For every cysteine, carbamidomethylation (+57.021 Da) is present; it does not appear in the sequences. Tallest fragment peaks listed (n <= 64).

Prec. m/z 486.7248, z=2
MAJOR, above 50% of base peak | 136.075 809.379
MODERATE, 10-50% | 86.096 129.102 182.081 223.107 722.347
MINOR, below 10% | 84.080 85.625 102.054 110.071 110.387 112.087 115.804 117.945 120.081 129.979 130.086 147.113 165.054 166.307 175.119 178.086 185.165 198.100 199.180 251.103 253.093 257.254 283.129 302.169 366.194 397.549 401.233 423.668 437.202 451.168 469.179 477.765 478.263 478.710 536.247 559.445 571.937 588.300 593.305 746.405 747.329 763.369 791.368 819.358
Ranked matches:
  YSERPGTY - high, 99%
Molecular formula: C43H61N11O15 | Calculated monoisotopic mass: 971.4349 Da | Precursor mass error: +0.2 ppm | Explained intensity: 61% | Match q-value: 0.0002 | Protein: tRNA-2-methylthio-N(6)-dimethylallyladenosine synthase (miaB, A0A2D3LI31) | Protein's organism: Prevotella intermedia | Measured neutral mass: 971.435 Da
Labelled peaks: 136.075 is Y immonium, 809.379 is y7, 722.347 is y6, 223.107 is a2, 182.081 is y1, 593.305 is y5, 791.368 is b7, 536.247 is b4, 437.202 is y4, 251.103 is b2, 283.129 is y2, 763.369 is a7, 102.054 is E immonium, 112.087 is R-NH3 immonium

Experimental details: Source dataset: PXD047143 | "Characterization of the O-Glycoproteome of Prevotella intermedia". Organism: Prevotella intermedia ATCC 25611 = DSM 20706. Sample conditions: strain: ATCC 25611. Digestion protease: trypsin. Instrument used: Orbitrap Fusion Lumos.